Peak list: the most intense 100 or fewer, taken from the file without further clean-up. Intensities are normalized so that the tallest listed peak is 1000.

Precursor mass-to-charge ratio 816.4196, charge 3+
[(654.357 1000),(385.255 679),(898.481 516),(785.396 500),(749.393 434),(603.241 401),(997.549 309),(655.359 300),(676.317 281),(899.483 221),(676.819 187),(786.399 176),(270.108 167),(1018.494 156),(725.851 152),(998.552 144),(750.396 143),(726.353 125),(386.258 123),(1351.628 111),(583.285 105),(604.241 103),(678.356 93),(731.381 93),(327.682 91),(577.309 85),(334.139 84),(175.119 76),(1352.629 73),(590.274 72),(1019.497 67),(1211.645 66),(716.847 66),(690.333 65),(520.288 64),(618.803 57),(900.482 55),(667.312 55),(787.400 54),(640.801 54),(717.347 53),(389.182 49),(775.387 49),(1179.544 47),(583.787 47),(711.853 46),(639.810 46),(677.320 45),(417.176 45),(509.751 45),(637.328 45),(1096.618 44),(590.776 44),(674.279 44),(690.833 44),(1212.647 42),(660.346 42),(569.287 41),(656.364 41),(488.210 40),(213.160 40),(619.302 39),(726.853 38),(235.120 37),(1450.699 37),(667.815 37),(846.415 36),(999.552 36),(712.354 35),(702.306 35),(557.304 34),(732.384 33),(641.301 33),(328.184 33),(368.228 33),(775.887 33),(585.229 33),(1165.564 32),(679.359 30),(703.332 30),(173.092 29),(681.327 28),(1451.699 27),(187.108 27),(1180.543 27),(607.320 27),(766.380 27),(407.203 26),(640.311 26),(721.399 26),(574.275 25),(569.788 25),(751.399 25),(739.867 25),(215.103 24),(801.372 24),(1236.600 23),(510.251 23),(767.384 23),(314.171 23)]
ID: ATPHISAAPGDFADVVLMPGDPLR - confident, 99%
Monoisotopic mass: 2446.2315 Da
Precursor mass error: +2.2 ppm
Explained intensity: 90%
Order not shown by the fragments: A1-T2, P3-H4, P9-D11, G20-D21, P22-L23
Fragment matches: [(173.09, "b(2)"), (175.12, "y(1)"), (187.11, "internal DV-CO"), (213.16, "internal VL"), (215.10, "internal DV"), (235.12, "internal PH"), (270.11, "internal PGD"), (314.17, "internal DVV"), (327.68, "y(6)^2"), (328.18, "y(6)^2+i"), (334.14, "internal DFA"), (368.23, "y(3)-NH3"), (385.26, "y(3)"), (386.26, "y(3)+i"), (407.20, "b(4)"), (417.18, "internal PGDF"), (488.21, "internal PGDFA"), (509.75, "b(11)^2"), (510.25, "b(11)^2+i"), (520.29, "b(5)"), (557.30, "y(5)"), (574.28, "b(12)-H2O^2"), (577.31, "internal PHISAA"), (583.29, "b(12)^2"), (583.79, "b(12)^2+i"), (603.24, "internal PGDFAD"), (604.24, "internal PGDFAD+i"), (607.32, "b(6)"), (618.80, "b(13)^2"), (619.30, "b(13)^2+i"), (637.33, "y(6)-NH3"), (654.36, "y(6)"), (655.36, "y(6)+i"), (656.36, "y(6)+2i"), (660.35, "b(7)-H2O"), (667.31, "b(14)-H2O^2"), (667.82, "b(14)-H2O^2+i"), (676.32, "b(14)^2"), (676.82, "b(14)^2+i"), (677.32, "b(14)^2+2i"), (678.36, "b(7)"), (679.36, "b(7)+i"), (716.85, "b(15)-H2O^2"), (717.35, "b(15)-H2O^2+i"), (721.40, "a(8)"), (725.85, "b(15)^2"), (726.35, "b(15)^2+i"), (726.85, "b(15)^2+2i"), (731.38, "b(8)-H2O"), (732.38, "b(8)-H2O+i"), (749.39, "b(8)"), (750.40, "b(8)+i"), (751.40, "b(8)+2i"), (766.38, "b(16)-H2O^2"), (775.39, "b(16)^2"), (775.89, "b(16)^2+i"), (785.40, "y(7)"), (786.40, "y(7)+i"), (787.40, "y(7)+2i"), (898.48, "y(8)"), (899.48, "y(8)+i"), (900.48, "y(8)+2i"), (997.55, "y(9)"), (998.55, "y(9)+i"), (999.55, "y(9)+2i"), (1018.49, "b(11)"), (1019.50, "b(11)+i"), (1096.62, "y(10)"), (1165.56, "b(12)"), (1211.65, "y(11)"), (1212.65, "y(11)+i"), (1236.60, "b(13)"), (1351.63, "b(14)"), (1352.63, "b(14)+i"), (1450.70, "b(15)"), (1451.70, "b(15)+i")]

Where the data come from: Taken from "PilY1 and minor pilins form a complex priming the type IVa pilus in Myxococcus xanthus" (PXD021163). Species of origin: Myxococcus xanthus DK 1622. Sample details: strain: DK1622 derivative. Proteins were subjected to digestion with trypsin. Data acquired on Q Exactive.